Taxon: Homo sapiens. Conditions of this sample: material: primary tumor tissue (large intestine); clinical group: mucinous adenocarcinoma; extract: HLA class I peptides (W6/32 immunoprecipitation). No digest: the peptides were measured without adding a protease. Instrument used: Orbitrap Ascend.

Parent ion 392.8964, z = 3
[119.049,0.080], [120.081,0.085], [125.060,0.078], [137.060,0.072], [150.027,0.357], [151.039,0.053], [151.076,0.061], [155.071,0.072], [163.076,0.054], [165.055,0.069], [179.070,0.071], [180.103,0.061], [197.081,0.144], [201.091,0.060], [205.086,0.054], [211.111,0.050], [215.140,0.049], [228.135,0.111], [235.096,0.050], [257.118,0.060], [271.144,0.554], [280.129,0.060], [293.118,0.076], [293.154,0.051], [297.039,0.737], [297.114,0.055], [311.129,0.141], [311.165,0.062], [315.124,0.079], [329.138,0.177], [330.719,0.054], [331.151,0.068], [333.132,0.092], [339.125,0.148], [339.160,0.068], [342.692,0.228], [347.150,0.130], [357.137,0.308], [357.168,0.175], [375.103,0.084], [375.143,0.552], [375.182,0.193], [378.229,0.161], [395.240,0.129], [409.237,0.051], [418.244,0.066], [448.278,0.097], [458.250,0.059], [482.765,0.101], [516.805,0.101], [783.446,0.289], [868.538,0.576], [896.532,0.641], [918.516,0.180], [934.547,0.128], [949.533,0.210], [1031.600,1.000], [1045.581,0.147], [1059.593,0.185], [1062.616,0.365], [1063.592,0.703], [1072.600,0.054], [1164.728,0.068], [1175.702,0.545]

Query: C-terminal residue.
It is valine (V).

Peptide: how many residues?
9 residues.

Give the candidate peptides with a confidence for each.
IEERRVIYV (prob. 99%)

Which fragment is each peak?
934.547 y7
1063.592 y8
342.692 b5^2
783.446 b6
896.532 b7
1059.593 b8
1045.581 y8-H2O
215.140 a2
868.538 a7
1031.600 a8

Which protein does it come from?
Peroxisome proliferator-activated receptor gamma coactivator 1-alpha (PPARGC1A, Q9UBK2), residues 673 to 681.